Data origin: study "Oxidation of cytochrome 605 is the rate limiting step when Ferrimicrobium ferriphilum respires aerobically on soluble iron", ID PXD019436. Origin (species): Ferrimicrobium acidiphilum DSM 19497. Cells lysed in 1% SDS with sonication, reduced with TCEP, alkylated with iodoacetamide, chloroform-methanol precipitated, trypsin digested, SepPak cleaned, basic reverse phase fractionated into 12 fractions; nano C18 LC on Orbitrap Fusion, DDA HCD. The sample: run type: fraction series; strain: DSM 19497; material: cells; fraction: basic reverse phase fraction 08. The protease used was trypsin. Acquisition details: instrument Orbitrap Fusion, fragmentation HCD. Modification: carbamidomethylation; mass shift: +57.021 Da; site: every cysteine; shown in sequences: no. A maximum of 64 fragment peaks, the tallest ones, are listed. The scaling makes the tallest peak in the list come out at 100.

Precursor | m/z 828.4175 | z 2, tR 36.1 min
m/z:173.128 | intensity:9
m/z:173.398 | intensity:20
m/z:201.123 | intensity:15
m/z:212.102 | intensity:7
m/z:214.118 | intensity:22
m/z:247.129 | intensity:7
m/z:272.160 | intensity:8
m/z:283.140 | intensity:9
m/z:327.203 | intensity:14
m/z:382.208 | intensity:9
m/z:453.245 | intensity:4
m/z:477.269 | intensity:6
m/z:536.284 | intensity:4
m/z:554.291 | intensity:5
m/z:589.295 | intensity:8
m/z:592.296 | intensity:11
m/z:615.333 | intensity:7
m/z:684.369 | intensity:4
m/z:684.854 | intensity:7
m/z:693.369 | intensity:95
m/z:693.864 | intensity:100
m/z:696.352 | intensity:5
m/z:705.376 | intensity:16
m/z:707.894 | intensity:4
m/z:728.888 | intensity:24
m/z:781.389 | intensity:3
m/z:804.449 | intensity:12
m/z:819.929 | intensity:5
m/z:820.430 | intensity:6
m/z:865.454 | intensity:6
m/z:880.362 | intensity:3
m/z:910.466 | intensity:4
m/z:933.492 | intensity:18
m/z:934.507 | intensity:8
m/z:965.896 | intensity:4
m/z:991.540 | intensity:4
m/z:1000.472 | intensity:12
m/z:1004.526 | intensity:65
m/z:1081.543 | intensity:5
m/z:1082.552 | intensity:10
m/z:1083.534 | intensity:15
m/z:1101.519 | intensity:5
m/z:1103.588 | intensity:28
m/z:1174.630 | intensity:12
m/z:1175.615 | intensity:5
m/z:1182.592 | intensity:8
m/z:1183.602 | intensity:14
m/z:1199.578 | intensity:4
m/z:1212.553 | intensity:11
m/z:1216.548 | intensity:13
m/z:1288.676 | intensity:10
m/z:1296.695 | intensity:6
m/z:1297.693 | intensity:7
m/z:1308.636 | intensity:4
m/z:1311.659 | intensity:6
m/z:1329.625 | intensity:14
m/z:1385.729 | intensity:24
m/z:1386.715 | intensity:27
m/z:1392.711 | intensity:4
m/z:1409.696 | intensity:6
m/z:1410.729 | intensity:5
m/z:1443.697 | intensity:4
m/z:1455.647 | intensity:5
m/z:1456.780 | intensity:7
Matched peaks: 247.13 y(2) +VE, 1000.47 y(9), 1101.52 y(10) +T, 1216.55 y(11) +D, 1329.63 y(12) +I, 214.12 b(2) +VN, 327.20 b(3) +I, 1409.70 b(13), 696.35 b(13)-H2O++
ID: VNIIDTPGHVDFTVE, probability 90%
Modified residues: none | Chemical formula: C74H114N18O25 | Theoretical neutral mass: 1654.8203 Da | Mass error: +0.1 ppm | Matched intensity: 12% | Backbone bonds with an ion: 6 of 14 | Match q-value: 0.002 | Species: Ferrimicrobium acidiphilum | Measured neutral mass: 1654.820 Da | Termini: one end was not made by the enzyme | Stretches of unproven order: V1-N2, P7-T13, V14-E15